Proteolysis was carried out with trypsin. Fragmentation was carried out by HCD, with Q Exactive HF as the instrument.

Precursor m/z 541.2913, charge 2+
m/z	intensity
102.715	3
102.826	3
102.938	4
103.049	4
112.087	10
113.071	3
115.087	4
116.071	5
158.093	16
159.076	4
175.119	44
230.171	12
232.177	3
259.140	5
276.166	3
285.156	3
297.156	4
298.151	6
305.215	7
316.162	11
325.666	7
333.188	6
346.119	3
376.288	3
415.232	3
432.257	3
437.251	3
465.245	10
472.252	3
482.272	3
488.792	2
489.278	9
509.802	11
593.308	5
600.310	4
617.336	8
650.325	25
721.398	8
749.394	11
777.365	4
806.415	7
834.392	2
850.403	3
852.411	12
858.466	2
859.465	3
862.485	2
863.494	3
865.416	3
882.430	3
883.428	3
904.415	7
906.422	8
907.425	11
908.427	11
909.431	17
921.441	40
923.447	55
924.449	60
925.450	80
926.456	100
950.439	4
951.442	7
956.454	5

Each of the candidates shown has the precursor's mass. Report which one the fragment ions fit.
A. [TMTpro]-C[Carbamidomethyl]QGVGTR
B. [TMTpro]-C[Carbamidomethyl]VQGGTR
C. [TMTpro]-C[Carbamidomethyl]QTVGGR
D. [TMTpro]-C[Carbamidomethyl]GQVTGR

Option A.

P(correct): 99%
Interpreted peaks: 112.087: Imm-R-NH3; 158.093: y1-NH3; 175.119: y1; 259.140: y2-NH3; 276.166: y2; 285.156: QGV internal; 305.215: intact tag; 316.162: y3-NH3; 333.188: y3; 415.232: y4-NH3; 432.257: y4; 437.251: a1; 465.245: b1; 472.252: y5-NH3; 489.278: y5; 593.308: b2; 600.310: y6-NH3; 617.336: y6; 650.325: b3; 721.398: a4; 749.394: b4; 806.415: b5